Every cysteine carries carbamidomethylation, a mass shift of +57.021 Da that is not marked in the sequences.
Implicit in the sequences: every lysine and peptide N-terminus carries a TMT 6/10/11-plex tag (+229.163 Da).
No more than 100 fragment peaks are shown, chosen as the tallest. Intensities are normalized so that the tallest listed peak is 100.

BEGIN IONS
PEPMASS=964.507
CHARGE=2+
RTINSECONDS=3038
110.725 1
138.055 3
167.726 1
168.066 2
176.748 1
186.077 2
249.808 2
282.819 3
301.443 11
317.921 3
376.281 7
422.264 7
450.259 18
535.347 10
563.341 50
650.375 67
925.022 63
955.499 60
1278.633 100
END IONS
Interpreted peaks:
ion	m/z
y1	376.281
y8	1278.633
b2	450.259
b3	563.341
b4	650.375
a2	422.264
a3	535.347
parent-H2O++	955.499
Sequence: GYISPY[Phospho]FINTSK
Estimated confidence: favoured
Runners-up: GYISPYFINTS[Phospho]K (outside chance)
From protein: 60 kDa heat shock protein, mitochondrial (HSPD1, P10809); Location: 222-233; Species: Homo sapiens; Observed mass: 1926.999 Da

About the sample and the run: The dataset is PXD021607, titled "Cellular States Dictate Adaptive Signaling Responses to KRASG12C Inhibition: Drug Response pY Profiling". Organism of origin: Homo sapiens. The sample: material: KRAS G12C lung cancer cell lines; genotype: KRAS G12C; extract: phosphotyrosine peptide enrichment (anti-pY-1000 and IMAC). Proteolysis was carried out with trypsin. Data were collected on Q Exactive.